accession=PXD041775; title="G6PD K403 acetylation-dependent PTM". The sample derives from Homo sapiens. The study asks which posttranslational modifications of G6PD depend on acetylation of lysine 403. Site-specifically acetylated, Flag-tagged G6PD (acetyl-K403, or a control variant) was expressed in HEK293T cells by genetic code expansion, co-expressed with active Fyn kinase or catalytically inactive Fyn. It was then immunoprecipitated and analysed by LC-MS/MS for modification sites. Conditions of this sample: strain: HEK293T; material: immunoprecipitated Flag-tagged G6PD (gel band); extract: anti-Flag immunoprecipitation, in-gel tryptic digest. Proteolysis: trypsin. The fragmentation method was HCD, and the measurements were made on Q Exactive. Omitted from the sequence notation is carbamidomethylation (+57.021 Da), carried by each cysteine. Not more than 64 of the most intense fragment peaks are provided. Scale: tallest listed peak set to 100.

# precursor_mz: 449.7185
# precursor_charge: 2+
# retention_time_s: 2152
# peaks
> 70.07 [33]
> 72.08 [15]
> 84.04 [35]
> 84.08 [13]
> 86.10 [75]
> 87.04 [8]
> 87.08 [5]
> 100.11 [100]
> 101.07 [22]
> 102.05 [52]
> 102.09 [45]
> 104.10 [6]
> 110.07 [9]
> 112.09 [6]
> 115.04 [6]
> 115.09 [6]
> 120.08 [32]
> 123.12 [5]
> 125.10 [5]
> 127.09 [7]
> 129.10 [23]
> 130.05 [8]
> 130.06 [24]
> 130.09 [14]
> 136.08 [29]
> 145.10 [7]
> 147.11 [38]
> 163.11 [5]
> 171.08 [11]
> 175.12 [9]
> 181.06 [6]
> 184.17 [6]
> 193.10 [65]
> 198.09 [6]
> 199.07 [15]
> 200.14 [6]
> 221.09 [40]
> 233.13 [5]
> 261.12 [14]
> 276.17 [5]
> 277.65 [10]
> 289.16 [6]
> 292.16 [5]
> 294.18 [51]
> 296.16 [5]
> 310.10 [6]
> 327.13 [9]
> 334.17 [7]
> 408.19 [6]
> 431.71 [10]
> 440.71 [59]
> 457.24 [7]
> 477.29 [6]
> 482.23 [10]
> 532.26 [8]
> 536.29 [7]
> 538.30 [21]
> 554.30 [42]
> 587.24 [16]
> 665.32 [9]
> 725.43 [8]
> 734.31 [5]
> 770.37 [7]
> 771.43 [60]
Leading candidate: QSEP(+15.99)FFK
Confidence: 60%
Observed mass: 897.422 Da
Fragment annotation:
- 70.07: immonium P
- 84.04: immonium E-H2O
- 84.08: immonium K-NH3
- 101.07: a1
- 102.05: immonium E
- 120.08: immonium F
- 129.10: y1-H2O
- 130.09: y1-NH3
- 147.11: y1
- 198.09: b2-H2O
- 199.07: b2-NH3
- 276.17: y2-H2O
- 277.65: y4^2
- 294.18: y2
- 327.13: b3-H2O
- 408.19: int P(+15.99)FF
- 440.71: precursor-H2O^2
- 536.29: y4-H2O
- 554.30: y4
- 587.24: b5-H2O
- 665.32: y5-H2O
- 734.31: b6-H2O
- 770.37: y6